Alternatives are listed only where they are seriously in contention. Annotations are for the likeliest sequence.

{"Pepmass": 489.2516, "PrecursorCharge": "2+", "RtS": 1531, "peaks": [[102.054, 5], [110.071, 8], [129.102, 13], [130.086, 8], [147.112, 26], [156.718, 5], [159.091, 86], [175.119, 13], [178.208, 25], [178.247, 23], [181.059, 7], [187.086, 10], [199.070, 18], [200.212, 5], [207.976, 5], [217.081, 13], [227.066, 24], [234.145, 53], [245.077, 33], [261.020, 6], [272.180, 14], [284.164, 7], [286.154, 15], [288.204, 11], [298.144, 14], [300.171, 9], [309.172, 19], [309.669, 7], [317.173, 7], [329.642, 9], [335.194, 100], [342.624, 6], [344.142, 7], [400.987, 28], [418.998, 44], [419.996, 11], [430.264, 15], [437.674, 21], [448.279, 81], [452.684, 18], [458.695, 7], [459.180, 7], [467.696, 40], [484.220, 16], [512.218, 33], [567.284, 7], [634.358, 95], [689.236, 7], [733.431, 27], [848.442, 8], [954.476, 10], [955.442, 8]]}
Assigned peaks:
mz,ion
147.112,y1
234.145,y2
335.194,y3
448.279,y4
634.358,y5
733.431,y6
848.442,y7
245.077,b2
344.142,b3
129.102,y1-H2O
130.086,y1-NH3
430.264,y4-H2O
309.172,y5-NH3^2
227.066,b2-H2O
512.218,b4-H2O
102.054,a1
217.081,a2
286.154,int VW
300.171,int WI
159.091,Imm-W
Sequence: EDVWITSK
Confidence in the match: very high, 99%
Chemical formula: C44H68N10O15 | Calculated monoisotopic mass: 976.4866 Da | Explained intensity: 61% | Bonds covered: 7 of 7 | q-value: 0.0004 | Observed mass: 976.489 Da | Order taken from the database: none

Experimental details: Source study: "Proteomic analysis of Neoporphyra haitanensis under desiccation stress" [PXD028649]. The biological material was derived from Pyropia haitanensis. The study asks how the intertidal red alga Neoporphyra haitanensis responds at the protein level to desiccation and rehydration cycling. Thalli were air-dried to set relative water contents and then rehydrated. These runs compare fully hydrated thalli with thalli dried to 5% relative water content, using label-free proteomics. The sample: material: thalli; treatment: desiccation to 5% relative water content. The proteins underwent trypsin digestion. The fragmentation method was HCD, and the measurements were made on Orbitrap Fusion Lumos.